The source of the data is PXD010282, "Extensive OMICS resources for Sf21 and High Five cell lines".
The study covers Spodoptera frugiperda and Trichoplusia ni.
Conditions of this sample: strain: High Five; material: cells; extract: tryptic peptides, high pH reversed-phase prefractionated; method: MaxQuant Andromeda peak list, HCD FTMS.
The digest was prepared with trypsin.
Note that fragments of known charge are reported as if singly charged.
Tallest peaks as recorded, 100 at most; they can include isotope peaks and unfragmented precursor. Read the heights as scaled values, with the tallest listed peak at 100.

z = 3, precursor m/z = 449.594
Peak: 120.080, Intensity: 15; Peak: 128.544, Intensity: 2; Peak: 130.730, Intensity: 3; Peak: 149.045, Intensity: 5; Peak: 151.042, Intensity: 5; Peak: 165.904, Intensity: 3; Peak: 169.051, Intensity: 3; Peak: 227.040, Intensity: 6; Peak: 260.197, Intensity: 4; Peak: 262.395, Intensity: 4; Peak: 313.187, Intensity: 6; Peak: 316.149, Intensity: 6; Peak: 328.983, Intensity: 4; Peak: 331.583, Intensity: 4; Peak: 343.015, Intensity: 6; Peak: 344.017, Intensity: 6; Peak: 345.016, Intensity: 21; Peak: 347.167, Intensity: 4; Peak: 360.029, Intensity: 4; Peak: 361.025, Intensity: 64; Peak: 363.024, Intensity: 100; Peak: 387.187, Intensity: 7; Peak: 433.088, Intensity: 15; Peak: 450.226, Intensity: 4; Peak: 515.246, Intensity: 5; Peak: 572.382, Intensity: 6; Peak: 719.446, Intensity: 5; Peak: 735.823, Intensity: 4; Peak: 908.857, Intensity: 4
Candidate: SDLAQIFQALLK
Certainty: 0.99
Chemical formula: C62H103N15O18
Theoretical neutral mass: 1345.7606 Da
Matched intensity: 15%
Cleavages seen: 6 of 11
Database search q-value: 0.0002
Protein: Protein phosphatase PP2A regulatory subunit A (LOC113494680, A0A7E5VKT5)
Neutral mass: 1345.760 Da
Stretches of unproven order: S1-L3, Q8-L10, L11-K12
Fragment ions:
120.080  F immonium
260.197  y(2)
316.149  b(3)
387.187  b(4)
515.246  b(5)
572.382  y(5)
719.446  y(6)